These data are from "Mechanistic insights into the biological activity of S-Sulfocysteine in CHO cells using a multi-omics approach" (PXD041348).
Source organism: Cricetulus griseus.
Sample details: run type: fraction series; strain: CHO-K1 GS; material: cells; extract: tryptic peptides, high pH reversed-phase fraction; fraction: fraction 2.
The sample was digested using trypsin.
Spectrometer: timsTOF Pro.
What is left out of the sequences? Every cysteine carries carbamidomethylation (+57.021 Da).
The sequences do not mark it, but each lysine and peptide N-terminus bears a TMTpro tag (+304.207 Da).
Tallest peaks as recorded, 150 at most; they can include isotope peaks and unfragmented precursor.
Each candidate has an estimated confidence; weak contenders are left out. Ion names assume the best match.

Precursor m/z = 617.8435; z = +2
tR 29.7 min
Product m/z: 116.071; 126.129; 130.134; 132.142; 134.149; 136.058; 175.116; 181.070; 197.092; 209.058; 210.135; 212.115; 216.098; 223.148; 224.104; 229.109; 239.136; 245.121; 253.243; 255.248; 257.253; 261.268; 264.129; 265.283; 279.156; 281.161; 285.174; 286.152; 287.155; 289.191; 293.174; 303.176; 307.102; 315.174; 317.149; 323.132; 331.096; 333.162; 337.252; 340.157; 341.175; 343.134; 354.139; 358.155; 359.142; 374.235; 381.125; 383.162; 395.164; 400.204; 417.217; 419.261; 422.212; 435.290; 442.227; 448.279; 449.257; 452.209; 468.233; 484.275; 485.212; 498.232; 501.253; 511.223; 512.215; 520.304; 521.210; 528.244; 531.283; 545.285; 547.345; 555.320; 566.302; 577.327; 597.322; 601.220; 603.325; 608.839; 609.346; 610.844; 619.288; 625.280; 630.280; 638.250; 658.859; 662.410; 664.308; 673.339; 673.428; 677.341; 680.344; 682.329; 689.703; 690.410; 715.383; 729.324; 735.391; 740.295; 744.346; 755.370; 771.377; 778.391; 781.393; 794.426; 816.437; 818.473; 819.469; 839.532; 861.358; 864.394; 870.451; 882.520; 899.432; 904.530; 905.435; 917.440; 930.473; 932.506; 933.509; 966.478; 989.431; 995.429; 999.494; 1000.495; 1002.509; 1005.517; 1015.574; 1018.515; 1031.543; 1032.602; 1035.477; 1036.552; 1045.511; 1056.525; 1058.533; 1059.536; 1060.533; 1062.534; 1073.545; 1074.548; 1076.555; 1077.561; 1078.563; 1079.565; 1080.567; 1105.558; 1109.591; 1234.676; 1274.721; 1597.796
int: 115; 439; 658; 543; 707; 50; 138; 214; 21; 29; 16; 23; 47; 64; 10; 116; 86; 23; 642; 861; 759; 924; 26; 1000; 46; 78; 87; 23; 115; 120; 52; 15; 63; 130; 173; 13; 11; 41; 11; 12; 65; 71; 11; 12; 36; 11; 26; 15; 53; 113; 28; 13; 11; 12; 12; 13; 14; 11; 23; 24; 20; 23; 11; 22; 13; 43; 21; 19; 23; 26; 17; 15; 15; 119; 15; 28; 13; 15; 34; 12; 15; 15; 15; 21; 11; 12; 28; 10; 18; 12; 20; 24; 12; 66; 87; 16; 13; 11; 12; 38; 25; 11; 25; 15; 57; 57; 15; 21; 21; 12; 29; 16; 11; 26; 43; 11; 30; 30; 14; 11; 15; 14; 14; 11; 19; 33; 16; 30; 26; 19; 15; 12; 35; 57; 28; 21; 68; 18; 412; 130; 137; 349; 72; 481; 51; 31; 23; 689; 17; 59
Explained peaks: 175.116 y1 | 303.176 y2 | 417.217 y3 | 545.285 y4 | 715.383 y6 | 816.437 y7 | 419.261 b1 | 520.304 b2 | 577.327 b3 | 690.410 b4 | 818.473 b5 | 932.506 b6 | 286.152 y2-17 | 528.244 y4-17 | 400.204 y7-17^2 | 662.410 a4 | 608.839 prec-18^2 | 1234.676 prec | 126.129 reporter ion | 130.134 reporter ion | 132.142 reporter ion | 134.149 reporter ion | 819.469 b5 M+1 | 933.509 b6 M+1
Leading candidate: NTGLQNQR, fairly high, 85% / another sequence or form, very low, 15%
Matched intensity: 29%
Backbone bonds with an ion: 7 of 7
Protein's organism: Cricetulus griseus
Measured neutral mass: 1233.672 Da